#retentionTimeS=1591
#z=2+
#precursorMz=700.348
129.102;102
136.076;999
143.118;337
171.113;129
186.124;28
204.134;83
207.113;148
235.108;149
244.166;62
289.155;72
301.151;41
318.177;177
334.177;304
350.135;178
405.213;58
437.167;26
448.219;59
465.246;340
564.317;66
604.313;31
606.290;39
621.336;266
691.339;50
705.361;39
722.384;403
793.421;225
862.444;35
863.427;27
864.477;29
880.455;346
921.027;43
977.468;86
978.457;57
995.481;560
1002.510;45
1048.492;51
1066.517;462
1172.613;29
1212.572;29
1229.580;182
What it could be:
#1 GIYADSATGVFNGK 99%
Modified residues: none; Calculated mass: 1398.6779 Da; Share of listed intensity explained: 94%; From protein: FeS assembly protein SufD (Celly_1515, F0R9K7); Precursor neutral mass: 1398.681 Da; Order not shown by the fragments: G1-I2, G13-K14
Explained peaks: 204.134 = y2, 318.177 = y3, 465.246 = y4, 564.317 = y5, 621.336 = y6, 722.384 = y7, 793.421 = y8, 880.455 = y9, 995.481 = y10, 1066.517 = y11, 1229.580 = y12, 171.113 = b2, 334.177 = b3, 405.213 = b4, 129.102 = y1-18, 186.124 = y2-18, 301.151 = y3-17, 448.219 = y4-17, 604.313 = y6-17, 705.361 = y7-17, 862.444 = y9-18, 863.427 = y9-17, 977.468 = y10-18, 978.457 = y10-17, 606.290 = y12-18^2, 143.118 = a2, 691.339 = p-18^2, 207.113 = int. YA-28, 235.108 = int. YA, 350.135 = int. YAD, 437.167 = int. YADS, 136.076 = immonium Y

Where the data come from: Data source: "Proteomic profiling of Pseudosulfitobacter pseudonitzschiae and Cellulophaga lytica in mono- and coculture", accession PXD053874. Species in the dataset: Cellulophaga lytica and Pseudosulfitobacter pseudonitzschiae. The study examines how coculture on agar affects the proteomes of the marine bacteria Pseudosulfitobacter pseudonitzschiae SW and Cellulophaga lytica PlyA2, which interact through microbial hitchhiking. Monocultures of each strain and cocultures were grown on rich marine agar, with four biological replicate plates per condition, and analysed by label-free shotgun proteomics. The sample: material: cells from agar colonies; medium: RMAR agar (1.2% agar). For digestion, trypsin was used. Tandem mass spectra were obtained on Orbitrap Exploris 480 by means of HCD fragmentation.